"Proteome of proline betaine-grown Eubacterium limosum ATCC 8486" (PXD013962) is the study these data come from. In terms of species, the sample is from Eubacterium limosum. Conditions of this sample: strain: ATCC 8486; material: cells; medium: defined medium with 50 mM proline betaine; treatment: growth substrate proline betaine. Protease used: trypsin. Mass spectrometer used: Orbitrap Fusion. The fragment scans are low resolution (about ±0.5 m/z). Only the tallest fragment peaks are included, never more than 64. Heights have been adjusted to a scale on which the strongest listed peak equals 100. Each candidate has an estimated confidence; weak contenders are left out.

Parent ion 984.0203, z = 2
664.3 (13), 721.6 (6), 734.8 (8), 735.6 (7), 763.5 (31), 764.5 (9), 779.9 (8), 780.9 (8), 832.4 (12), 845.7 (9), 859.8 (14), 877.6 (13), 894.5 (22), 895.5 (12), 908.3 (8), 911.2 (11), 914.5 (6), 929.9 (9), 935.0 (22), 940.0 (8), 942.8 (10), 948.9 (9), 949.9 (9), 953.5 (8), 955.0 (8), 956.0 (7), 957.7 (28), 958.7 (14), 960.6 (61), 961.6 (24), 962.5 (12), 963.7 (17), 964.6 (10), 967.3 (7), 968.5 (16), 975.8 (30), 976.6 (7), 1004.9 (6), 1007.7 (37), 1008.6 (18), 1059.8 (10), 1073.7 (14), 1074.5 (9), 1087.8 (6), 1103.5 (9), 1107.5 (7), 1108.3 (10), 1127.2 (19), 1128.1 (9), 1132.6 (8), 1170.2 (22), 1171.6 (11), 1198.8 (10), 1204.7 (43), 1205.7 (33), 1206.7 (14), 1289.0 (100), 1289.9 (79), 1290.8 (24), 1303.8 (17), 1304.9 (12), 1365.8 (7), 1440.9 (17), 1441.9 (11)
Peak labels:
ion	m/z
y8	960.6
y9 +I	1073.7
y10 +M	1204.7
y11 +V	1303.8
y12 +H	1440.9
b6	664.3
b7 +V	763.5
b8 +M	894.5
b9 +I	1007.7
b10-NH3	1087.8
y15^2 or b8-NH3	877.6
b7 M+1	764.5
b8 M+1	895.5
y8 M+1	961.6
b9 M+1	1008.6
y10 M+1	1205.7
y11 M+1	1304.9
y12 M+1	1441.9
Suggested sequence: VNALEHVMIPEMLETIK
Chance of being right: 99%
Modified residues: none; Precursor mass error: -0.4 ppm; Explained intensity: 36%; Backbone bonds with an ion: 5 of 16; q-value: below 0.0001; Protein match: V-type ATP synthase subunit D (atpD, A0AAC9QX93); Residues: 165-181; Organism: Eubacterium limosum; Neutral mass: 1966.026 Da